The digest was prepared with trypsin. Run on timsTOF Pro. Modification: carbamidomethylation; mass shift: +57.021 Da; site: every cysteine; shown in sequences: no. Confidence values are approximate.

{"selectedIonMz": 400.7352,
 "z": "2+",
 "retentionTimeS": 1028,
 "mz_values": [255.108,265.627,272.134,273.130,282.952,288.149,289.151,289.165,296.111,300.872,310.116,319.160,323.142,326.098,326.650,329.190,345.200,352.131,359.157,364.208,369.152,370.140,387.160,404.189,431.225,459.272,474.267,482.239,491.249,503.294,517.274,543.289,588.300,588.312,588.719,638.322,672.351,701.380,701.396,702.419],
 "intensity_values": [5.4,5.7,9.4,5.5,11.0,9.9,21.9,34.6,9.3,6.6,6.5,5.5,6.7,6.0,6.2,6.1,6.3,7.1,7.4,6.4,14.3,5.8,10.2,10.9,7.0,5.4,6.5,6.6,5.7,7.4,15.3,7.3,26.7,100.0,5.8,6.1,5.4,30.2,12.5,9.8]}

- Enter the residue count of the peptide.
  Its length is 7 residues.

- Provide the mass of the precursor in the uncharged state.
  799.456 Da. Working: subtract the proton mass 1.00728 from the m/z, then multiply by 2.

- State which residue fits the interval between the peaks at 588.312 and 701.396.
  The residue matching the gap of 113.084 is leucine or isoleucine (L/I), residue mass 113.084.

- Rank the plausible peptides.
  VIAIDNR
Match probability: 0.99

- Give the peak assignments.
  y5 = 588.312, y2 = 289.165, y4 = 517.274, y6 = 701.396, y3 = 404.189, y3-NH3 = 387.160, y2-NH3 = 272.134

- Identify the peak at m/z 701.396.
  What appears at m/z 701.396 is y6, namely the last 6 residues (IAIDNR), charge 1+.

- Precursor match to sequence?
  Error +0.8 ppm vs. calculated m/z 400.7349.

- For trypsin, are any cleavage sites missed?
  No, none.